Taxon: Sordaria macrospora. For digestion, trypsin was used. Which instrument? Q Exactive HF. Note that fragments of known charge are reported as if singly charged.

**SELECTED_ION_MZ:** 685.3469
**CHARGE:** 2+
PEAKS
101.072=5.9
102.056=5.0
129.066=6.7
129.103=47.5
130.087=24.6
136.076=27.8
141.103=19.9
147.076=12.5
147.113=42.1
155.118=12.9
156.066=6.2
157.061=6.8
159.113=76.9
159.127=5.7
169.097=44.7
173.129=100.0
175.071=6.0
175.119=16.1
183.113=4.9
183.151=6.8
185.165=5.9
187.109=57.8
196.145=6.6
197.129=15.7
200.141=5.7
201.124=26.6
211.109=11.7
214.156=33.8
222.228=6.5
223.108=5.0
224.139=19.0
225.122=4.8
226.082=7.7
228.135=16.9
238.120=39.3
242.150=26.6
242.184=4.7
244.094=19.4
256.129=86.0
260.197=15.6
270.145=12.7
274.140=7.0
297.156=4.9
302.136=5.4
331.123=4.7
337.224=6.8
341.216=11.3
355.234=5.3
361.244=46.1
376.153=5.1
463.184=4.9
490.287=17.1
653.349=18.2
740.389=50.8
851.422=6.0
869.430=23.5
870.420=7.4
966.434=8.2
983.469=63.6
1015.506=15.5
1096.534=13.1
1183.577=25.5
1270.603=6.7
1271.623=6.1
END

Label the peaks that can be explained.
147.113: y(1); 260.197: y(2); 361.244: y(3); 490.287: y(4); 653.349: y(5); 740.389: y(6); 869.430: y(7); 983.469: y(8); 1096.534: y(9); 1183.577: y(10); 1270.603: y(11); 187.109: b(2); 274.140: b(3); 129.103: y(1)-H2O; 130.087: y(1)-NH3; 242.184: y(2)-H2O; 851.422: y(7)-H2O; 966.434: y(8)-NH3; 169.097: b(2)-H2O; 256.129: b(3)-H2O; 159.113: a(2); 147.076: internal SS-CO; 157.061: internal SS-H2O; 173.129: internal SL-CO; 175.071: internal SS; 183.113: internal SL-H2O; 200.141: internal LN-CO; 201.124: internal SL; 226.082: internal NE-H2O; 228.135: internal LN; 244.094: internal NE; 331.123: internal NES; 102.056: E immonium; 136.076: Y immonium

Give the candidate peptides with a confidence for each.
VSSLNESYETLK
Match confidence: 0.99
Other candidates: none

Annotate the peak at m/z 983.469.
m/z 983.469 is assigned as y(8), that is, the last 8 residues (NESYETLK), charge 1+.